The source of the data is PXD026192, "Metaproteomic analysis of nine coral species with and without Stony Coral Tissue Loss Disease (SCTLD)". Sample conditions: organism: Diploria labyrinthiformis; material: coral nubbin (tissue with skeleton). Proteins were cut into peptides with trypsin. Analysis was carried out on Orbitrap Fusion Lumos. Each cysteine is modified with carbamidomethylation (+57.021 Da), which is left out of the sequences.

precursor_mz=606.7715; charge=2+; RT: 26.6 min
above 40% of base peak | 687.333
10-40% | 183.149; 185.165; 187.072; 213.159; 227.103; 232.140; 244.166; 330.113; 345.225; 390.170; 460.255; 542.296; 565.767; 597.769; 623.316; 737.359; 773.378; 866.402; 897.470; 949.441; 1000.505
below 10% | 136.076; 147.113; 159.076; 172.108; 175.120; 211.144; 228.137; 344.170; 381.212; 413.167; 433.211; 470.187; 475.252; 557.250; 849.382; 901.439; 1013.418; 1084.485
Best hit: QAM(ox)ENYN(deam)IGR
Reliability: 0.99
Alternatives: n/a
Chemical formula: C49H77N15O19S | Matched intensity: 31% | Bond coverage: 9 of 9 | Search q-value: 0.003 | Precursor neutral mass: 1211.528 Da | Order not fixed by the main ion series: none
Assignments: Imm-Y at 136.076, a2 at 172.108, y1 at 175.120, y2 at 232.140, b3-NH3 at 330.113, y3 at 345.225, y4 at 460.255, parent-H2O++ at 597.769, y5 at 623.316, y6 at 737.359, y7-NH3 at 849.382, y7 at 866.402, y8-CH4SO at 949.441, y8 at 1013.418, y9 at 1084.485